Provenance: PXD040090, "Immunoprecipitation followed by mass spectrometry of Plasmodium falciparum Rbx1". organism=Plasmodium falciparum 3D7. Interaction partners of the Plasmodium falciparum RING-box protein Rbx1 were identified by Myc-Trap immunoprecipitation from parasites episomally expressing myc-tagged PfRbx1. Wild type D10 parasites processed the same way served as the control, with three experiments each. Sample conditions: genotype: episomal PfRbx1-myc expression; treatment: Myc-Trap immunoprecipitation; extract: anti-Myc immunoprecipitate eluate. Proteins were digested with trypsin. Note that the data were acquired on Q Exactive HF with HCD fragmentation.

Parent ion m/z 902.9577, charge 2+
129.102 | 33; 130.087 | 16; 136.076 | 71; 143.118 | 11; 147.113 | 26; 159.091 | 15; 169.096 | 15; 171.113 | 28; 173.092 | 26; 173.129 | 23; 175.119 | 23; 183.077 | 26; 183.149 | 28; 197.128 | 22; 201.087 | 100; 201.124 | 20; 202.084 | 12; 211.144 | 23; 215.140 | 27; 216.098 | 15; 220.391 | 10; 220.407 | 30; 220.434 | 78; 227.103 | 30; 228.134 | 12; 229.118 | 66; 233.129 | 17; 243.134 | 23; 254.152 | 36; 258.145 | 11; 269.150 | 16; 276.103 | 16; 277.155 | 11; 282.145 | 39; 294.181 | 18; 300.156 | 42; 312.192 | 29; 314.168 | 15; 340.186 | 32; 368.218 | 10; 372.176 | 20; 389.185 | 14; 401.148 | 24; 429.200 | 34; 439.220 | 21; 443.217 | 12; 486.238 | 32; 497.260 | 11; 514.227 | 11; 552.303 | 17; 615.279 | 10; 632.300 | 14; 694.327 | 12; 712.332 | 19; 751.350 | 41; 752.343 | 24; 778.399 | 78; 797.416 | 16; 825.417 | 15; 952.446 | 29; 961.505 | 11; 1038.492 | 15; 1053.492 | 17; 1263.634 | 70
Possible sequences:
1. EAVELPLTC[Propionamide]PELYEK, probability 90%
Modified residues: propionamide on C9; Molecular formula: C81H129N17O27S; Precursor mass error: +2.4 ppm; Explained intensity: 49%; Bonds covered: 10 of 14; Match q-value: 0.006; Source protein: 26S protease regulatory subunit 6B, putative (PF3D7_0413600, Q8I1V1); Neutral mass: 1803.901 Da
Peak annotations:
* 147.113 = y1
* 439.220 = y3
* 552.303 = y4
* 778.399 = y6
* 952.446 = y7
* 1053.492 = y8
* 1263.634 = y10
* 201.087 = b2
* 300.156 = b3
* 429.200 = b4
* 129.102 = y1-H2O
* 130.087 = y1-NH3
* 258.145 = y2-H2O
* 183.077 = b2-H2O
* 282.145 = b3-H2O
* 173.092 = a2
* 294.181 = PLT-H2O internal
* 312.192 = PLT internal
* 340.186 = ELP internal
* 389.185 = LTC[Propionamide] internal
* 401.148 = C[Propionamide]PE internal
* 486.238 = PLTC[Propionamide] internal
* 712.332 = PLTC[Propionamide]PE internal
* 136.076 = Imm-Y